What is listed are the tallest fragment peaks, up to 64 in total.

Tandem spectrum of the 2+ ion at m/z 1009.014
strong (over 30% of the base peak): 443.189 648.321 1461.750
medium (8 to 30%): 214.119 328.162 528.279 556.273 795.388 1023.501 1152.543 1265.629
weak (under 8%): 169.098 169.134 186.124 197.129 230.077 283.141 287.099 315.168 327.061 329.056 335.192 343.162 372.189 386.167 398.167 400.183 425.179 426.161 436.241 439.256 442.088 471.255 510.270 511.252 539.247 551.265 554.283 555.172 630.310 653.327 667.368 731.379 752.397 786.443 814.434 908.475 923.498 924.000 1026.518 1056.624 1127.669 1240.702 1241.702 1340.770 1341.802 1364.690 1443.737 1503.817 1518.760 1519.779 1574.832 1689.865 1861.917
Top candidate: [+57.0215]-VGNDIPVLEDLFPDTSTK
Match confidence: 0.65
Close rivals: another sequence or form (0.35)
Measured neutral mass: 2016.013 Da
Annotation: [(335.192, "y3"), (436.241, "y4"), (551.265, "y5"), (648.321, "y6"), (795.388, "y7"), (908.475, "y8"), (1023.501, "y9"), (1152.543, "y10"), (1265.629, "y11"), (1364.690, "y12"), (1461.750, "y13"), (731.379, "y13^2+"), (1574.832, "y14"), (1689.865, "y15"), (214.119, "b2"), (328.162, "b3"), (443.189, "b4"), (556.273, "b5"), (653.327, "b6"), (752.397, "b7"), (630.310, "y6-H2O"), (1443.737, "y13-H2O"), (425.179, "b4-H2O"), (426.161, "b4-NH3"), (539.247, "b5-NH3"), (186.124, "a2"), (528.279, "a5"), (169.134, "internal PV-CO"), (197.129, "internal PV"), (230.077, "internal ND"), (287.099, "internal GND"), (343.162, "internal NDI"), (400.183, "internal GNDI"), (439.256, "internal PVLE"), (554.283, "internal PVLED"), (667.368, "internal PVLEDL")]

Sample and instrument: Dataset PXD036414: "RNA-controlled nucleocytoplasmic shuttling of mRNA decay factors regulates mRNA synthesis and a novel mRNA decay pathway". Origin (species): Saccharomyces cerevisiae. Recorded for this sample: treatment: anti-FLAG pull-down (bait Xrn1-FLAG); extract: SDS-PAGE in-gel tryptic digest. The enzyme used for digestion was trypsin. Acquisition details: instrument Q Exactive, fragmentation HCD.